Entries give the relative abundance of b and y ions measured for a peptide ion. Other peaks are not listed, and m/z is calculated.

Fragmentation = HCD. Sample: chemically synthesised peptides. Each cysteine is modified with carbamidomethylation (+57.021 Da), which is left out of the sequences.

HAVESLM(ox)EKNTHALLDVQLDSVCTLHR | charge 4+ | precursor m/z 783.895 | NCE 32
```text
175.119,70 = y1
209.103,63 = b2
308.172,12 = b3
312.178,28 = y2
343.674,13 = y5²⁺
425.262,15 = y3
437.214,10 = b4
465.222,14 = b12³⁺
488.902,13 = b13³⁺
494.237,12 = y8²⁺
519.268,7 = y13³⁺
524.246,11 = b5
526.310,20 = y4
526.596,14 = b14³⁺
550.779,10 = y9²⁺
564.291,20 = b15³⁺
578.277,7 = b10²⁺
602.633,100 = b16³⁺
635.656,12 = b17³⁺
637.330,17 = b6
664.343,14 = y11²⁺
678.342,21 = b18³⁺
686.340,88 = y5
732.849,16 = b13²⁺
754.379,18 = b20³⁺
778.398,19 = y13²⁺
783.390,9 = b21³⁺
783.737,13 = y20³⁺
785.409,28 = y6
789.391,26 = b14²⁺
816.413,9 = b22³⁺
834.941,11 = y14²⁺
845.933,13 = b15²⁺
870.444,9 = y22³⁺
870.459,9 = y15²⁺
872.441,68 = y7
903.439,61 = b24³⁺
903.446,61 = b16²⁺
942.469,9 = y24³⁺
952.980,24 = b17²⁺
987.468,98 = y8
1017.010,20 = b18²⁺
1046.534,9 = y18²⁺
1100.552,51 = y9
1155.546,7 = b10
1174.581,10 = b21²⁺
1228.610,17 = y10
```

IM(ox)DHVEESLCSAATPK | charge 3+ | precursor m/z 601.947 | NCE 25
```text
147.113,1 = y1
244.166,22 = y2
261.127,1 = b2
287.663,3 = y6²⁺
306.644,1 = b5²⁺
345.213,9 = y3
367.679,32 = y7²⁺
371.165,8 = b6²⁺
376.154,1 = b3
416.250,8 = y4
424.221,11 = y8²⁺
435.687,14 = b7²⁺
467.737,2 = y9²⁺
479.203,36 = b8²⁺
487.287,17 = y5
513.213,2 = b4
532.258,1 = y10²⁺
535.745,11 = b9²⁺
574.320,64 = y6
612.281,6 = b5
615.760,7 = b10²⁺
659.276,3 = b11²⁺
694.795,2 = b12²⁺
714.843,1 = y13²⁺
730.313,3 = b13²⁺
734.350,100 = y7
741.324,5 = b6
772.357,3 = y14²⁺
780.837,3 = b14²⁺
845.874,10 = y15²⁺
847.434,12 = y8
870.366,13 = b7
934.466,7 = y9
957.398,47 = b8
1063.509,3 = y10
1070.482,22 = b9
1192.551,1 = y11
1230.513,2 = b10
```

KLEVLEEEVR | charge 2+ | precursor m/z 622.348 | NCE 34
```text
175.119,20 = y1
242.186,10 = b2
274.187,36 = y2
371.229,9 = b3
403.230,10 = y3
470.297,5 = b4
532.273,19 = y4
583.381,2 = b5
661.315,26 = y5
712.424,1 = b6
774.399,54 = y6
841.467,1 = b7
873.468,48 = y7
970.509,3 = b8
1002.510,100 = y8
1115.594,61 = y9
```

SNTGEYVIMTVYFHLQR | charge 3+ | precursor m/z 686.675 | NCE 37
```text
175.119,48 = y1
202.082,55 = b2
303.130,8 = b3
416.262,14 = y3
553.320,41 = y4
700.389,59 = y5
863.452,100 = y6
962.521,47 = y7
1063.568,71 = y8
1194.609,79 = y9
1307.693,48 = y10
```

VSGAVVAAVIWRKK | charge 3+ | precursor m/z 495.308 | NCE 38
```text
147.113,100 = y1
187.108,25 = b2
244.129,13 = b3
275.208,21 = y2
315.166,38 = b4
414.235,11 = b5
450.793,6 = y7²⁺
486.311,14 = y8²⁺
535.845,10 = y9²⁺
617.388,29 = y4
649.409,4 = y12²⁺
730.472,38 = y5
829.541,27 = y6
900.578,33 = y7
971.615,60 = y8
1070.683,28 = y9
```

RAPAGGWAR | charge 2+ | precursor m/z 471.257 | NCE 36
```text
175.119,100 = y1
228.146,12 = b2
357.688,5 = y7²⁺
510.278,31 = b6
546.278,15 = y5
617.315,16 = y6
696.358,23 = b7
714.368,62 = y7
767.395,7 = b8
785.405,33 = y8
```

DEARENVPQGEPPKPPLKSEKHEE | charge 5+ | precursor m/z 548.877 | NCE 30
```text
148.060,61 = y1
245.077,36 = b2
301.132,4 = b5²⁺
358.154,16 = b6²⁺
379.669,3 = y6²⁺
407.688,11 = b7²⁺
414.162,12 = y3
500.259,4 = y8²⁺
505.944,17 = y13³⁺
542.257,19 = y4
548.785,78 = y9²⁺
548.958,100 = y14³⁺
567.965,4 = y15³⁺
597.312,49 = y10²⁺
610.651,10 = y16³⁺
643.002,97 = y17³⁺
709.886,9 = y12²⁺
715.301,87 = b6
758.412,57 = y13²⁺
814.369,23 = b7
851.444,20 = y15²⁺
915.473,7 = y16²⁺
1193.616,6 = y10
```

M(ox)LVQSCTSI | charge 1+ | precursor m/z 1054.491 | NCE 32
```text
219.134,3 = y2
261.127,65 = b2
320.182,4 = y3
360.195,100 = b3
480.212,7 = y4
488.254,18 = b4
567.244,7 = y5
575.286,14 = b5
695.303,12 = y6
794.371,4 = y7
```

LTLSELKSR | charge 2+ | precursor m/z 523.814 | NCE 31
```text
175.119,4 = y1
215.139,38 = b2
252.169,1 = y4²⁺
262.151,9 = y2
316.690,2 = y5²⁺
328.223,1 = b3
360.206,24 = y6²⁺
390.246,14 = y3
415.255,2 = b4
416.748,57 = y7²⁺
467.272,54 = y8²⁺
503.330,26 = y4
544.298,2 = b5
632.373,25 = y5
657.382,1 = b6
719.405,100 = y6
832.489,84 = y7
872.509,1 = b8
933.536,23 = y8
```

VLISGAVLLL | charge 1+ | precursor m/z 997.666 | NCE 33
```text
213.160,44 = b2
245.186,7 = y2
326.244,14 = b3
413.276,8 = b4
470.297,17 = b5
541.334,100 = b6
640.403,60 = b7
672.429,3 = y7
753.487,14 = b8
```

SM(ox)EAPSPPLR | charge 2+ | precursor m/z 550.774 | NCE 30
```text
175.119,5 = y1
235.075,28 = b2
288.203,1 = y2
333.700,3 = y6²⁺
364.117,28 = b3
369.219,1 = y7²⁺
385.256,1 = y3
435.154,14 = b4
482.309,9 = y4
507.258,1 = y9²⁺
569.341,3 = y5
619.239,1 = b6
666.393,100 = y6
737.430,18 = y7
866.473,29 = y8
```

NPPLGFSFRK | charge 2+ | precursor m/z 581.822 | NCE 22
```text
147.113,2 = y1
212.103,28 = b2
309.156,5 = b3
422.240,9 = b4
450.282,1 = y3
476.274,100 = y8²⁺
479.261,3 = b5
508.769,4 = b9²⁺
524.801,99 = y9²⁺
537.314,4 = y4
626.330,2 = b6
684.383,4 = y5
741.404,16 = y6
854.488,6 = y7
951.541,64 = y8
1016.531,2 = b9
1048.594,2 = y9
```

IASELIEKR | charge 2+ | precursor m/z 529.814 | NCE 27
```text
175.119,12 = y1
185.128,41 = b2
272.160,8 = b3
273.174,1 = y4²⁺
303.214,22 = y2
329.716,4 = y5²⁺
394.237,4 = y6²⁺
401.203,12 = b4
432.257,17 = y3
437.753,79 = y7²⁺
473.272,69 = y8²⁺
514.287,9 = b5
545.341,34 = y4
627.371,3 = b6
658.425,34 = y5
756.414,3 = b7
787.467,18 = y6
874.499,100 = y7
945.536,38 = y8
```

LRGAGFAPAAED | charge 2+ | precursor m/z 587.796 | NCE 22
```text
134.045,3 = y1
263.087,29 = y2
270.192,2 = b2
327.214,1 = b3
334.124,15 = y3
337.193,1 = b7²⁺
385.719,10 = b8²⁺
398.251,2 = b4
405.162,2 = y4
421.238,30 = b9²⁺
455.272,1 = b5
456.756,65 = b10²⁺
502.214,83 = y5
521.277,100 = b11²⁺
573.251,12 = y6
602.341,16 = b6
673.378,100 = b7
770.431,1 = b8
777.341,1 = y8
841.468,29 = b9
905.400,1 = y10
912.505,47 = b10
1041.548,2 = b11
```